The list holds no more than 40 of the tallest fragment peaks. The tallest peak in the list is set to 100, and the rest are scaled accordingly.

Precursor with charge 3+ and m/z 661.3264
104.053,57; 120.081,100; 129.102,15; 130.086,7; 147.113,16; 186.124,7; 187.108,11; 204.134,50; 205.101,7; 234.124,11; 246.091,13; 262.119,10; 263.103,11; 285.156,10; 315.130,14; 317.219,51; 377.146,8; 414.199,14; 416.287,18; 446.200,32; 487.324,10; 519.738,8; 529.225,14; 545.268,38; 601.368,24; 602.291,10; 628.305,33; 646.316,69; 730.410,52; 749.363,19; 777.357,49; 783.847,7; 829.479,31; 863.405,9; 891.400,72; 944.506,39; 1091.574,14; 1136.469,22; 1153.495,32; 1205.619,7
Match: SRSDVTMNFDVENAVLGK
Estimated probability: 99%
Modifications: none
Chemical formula: C83H136N24O30S
Theoretical neutral mass: 1980.9575 Da
Precursor error: -0.1 ppm
Explained intensity: 97%
Backbone bonds with an ion: 14 of 17
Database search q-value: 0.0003
From protein: Coagulation factor XIII A chain (F13a1, Q8BH61)
Organism: Mus musculus
Ion assignments: imm. M 104.053; imm. F 120.081; y1-H2O 129.102; y1-NH3 130.086; y1 147.113; y2-H2O 186.124; y2-NH3 187.108; y2 204.134; internal NF-CO 234.124; internal MN 246.091; internal NF 262.119; internal FD 263.103; internal NAV 285.156; internal ENA 315.130; y3 317.219; internal NFD 377.146; internal VENA 414.199; y4 416.287; b4 446.200; y5 487.324; b9^2+ 519.738; b5 545.268; y6 601.368; b6-H2O 628.305; b6 646.316; y7 730.410; a7 749.363; b7 777.357; b14^2+ 783.847; y8 829.479; a8 863.405; b8 891.400; y9 944.506; y10 1091.574; b10-NH3 1136.469; b10 1153.495; y11 1205.619

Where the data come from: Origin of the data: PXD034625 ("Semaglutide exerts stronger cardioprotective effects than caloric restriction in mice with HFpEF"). The sample material stems from Mus musculus. The sample: material: blood plasma. Digestion of the proteins employed trypsin. How were the ions fragmented? By HCD.